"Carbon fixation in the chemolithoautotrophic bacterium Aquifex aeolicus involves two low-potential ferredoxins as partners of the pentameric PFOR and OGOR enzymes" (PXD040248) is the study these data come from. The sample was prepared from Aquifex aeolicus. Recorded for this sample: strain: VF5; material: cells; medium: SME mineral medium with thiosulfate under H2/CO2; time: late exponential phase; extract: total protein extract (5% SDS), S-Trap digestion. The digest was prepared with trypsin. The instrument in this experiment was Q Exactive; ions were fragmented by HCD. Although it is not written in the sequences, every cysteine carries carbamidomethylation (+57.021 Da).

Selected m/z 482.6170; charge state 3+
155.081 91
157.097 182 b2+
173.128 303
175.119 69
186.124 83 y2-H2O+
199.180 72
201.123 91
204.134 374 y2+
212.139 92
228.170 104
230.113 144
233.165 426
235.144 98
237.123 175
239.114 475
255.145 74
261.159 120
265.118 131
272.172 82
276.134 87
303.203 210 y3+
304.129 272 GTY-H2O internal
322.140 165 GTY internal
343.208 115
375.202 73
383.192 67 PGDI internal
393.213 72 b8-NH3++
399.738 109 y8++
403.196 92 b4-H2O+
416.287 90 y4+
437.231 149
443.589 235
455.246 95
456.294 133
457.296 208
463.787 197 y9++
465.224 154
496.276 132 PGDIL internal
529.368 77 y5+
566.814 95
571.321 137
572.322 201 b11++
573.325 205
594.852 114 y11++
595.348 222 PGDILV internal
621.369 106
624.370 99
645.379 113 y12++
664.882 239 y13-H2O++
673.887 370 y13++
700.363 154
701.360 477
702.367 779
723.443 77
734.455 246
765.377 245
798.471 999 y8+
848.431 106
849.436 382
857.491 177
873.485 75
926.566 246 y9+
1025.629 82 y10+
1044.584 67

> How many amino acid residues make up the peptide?
Length: 14 residues.

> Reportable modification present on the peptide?
None.

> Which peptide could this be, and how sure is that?
#1 VGTYVKPGDILVGK (almost certain, 99%)

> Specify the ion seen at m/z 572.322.
At m/z 572.322 the ion is b11++, which denotes the first 11 residues (VGTYVKPGDIL), charge 2+.

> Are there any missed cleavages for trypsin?
There are none.

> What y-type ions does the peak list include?
y2, y3, y4, y5, y8, y9, y10, y11, y12 and y13.